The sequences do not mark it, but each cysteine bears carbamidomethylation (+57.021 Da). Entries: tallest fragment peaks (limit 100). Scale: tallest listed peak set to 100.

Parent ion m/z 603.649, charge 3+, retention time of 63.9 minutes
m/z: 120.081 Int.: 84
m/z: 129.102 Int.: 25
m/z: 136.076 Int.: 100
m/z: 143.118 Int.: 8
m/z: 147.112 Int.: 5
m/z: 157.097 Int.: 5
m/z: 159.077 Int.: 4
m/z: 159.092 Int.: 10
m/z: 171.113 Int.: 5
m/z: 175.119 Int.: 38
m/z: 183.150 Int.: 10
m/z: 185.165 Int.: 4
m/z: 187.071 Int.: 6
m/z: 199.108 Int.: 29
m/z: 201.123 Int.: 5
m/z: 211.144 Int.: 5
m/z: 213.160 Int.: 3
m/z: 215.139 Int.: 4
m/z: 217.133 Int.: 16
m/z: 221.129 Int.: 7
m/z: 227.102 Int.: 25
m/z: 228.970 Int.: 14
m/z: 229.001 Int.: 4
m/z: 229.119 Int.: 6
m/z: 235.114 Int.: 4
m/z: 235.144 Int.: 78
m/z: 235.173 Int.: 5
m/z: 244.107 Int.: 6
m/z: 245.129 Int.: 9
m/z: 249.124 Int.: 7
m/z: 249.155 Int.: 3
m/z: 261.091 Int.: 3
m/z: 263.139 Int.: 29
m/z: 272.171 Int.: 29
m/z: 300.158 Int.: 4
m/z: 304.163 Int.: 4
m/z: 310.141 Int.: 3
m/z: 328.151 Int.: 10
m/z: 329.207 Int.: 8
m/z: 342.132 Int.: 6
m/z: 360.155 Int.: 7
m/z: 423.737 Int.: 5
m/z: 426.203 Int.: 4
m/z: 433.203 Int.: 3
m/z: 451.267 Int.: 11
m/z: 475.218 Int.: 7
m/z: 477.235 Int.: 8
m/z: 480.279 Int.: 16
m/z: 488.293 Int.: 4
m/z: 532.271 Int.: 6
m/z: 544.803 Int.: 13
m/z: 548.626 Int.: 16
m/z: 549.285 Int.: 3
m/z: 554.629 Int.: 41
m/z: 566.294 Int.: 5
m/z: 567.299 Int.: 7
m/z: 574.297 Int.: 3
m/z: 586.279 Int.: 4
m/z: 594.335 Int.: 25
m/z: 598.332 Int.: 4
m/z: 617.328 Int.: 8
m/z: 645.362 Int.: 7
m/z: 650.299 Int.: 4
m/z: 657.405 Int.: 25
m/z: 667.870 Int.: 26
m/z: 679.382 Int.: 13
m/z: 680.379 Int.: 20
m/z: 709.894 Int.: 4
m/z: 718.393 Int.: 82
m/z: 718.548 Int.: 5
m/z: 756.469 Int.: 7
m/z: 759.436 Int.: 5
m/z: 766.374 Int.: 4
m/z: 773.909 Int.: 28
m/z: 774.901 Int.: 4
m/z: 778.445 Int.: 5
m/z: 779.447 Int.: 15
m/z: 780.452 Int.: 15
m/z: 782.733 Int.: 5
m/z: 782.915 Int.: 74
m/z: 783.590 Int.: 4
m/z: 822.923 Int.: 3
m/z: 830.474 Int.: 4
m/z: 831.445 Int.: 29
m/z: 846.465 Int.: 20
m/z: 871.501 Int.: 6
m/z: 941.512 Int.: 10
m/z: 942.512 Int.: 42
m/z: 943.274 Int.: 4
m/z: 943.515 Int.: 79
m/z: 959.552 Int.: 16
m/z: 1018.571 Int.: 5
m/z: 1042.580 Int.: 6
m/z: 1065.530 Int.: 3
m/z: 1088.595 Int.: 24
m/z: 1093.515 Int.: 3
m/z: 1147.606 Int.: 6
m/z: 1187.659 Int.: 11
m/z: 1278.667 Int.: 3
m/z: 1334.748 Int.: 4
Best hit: FPETFVEISK(+14.02)ELAER (prob. 90%)
Matched intensity: 47%
Residues whose order the peaks leave open: E11-A13
Ion assignments: 120.081 imm. F | 718.393 y12^2 | 782.915 y13^2 | 554.629 y14^3 | 175.119 y1 | 199.108 int(PE-28) | 831.445 y14^2 | 773.909 y13-18^2 | 667.870 y11^2 | 594.335 y10^2 | 227.102 int(PE) | 1088.595 y9 | 846.465 y7 | 480.279 y8^2 | 217.133 a2 | 959.552 y8 | 544.803 y9^2 | 1187.659 y10 | 328.151 int(PET) | 245.129 b2 | 617.328 y5 | 477.235 int(ETFV) | 249.124 int(TF) | 221.129 int(TF-28) | 475.218 b4 | 229.119 int(VE) | 759.436 y6 | 201.123 int(IS) | 423.737 y7^2 | 304.163 y2 | 300.158 y5-18^2 | 310.141 int(PET-18) | 822.923 y14-17^2

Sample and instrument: Conditions of this sample: organism: Metallosphaera javensis; material: whole cells; treatment: none (host monoculture). The protein sample was treated with trypsin for digestion. Instrument = Orbitrap Exploris 480; fragmentation = HCD.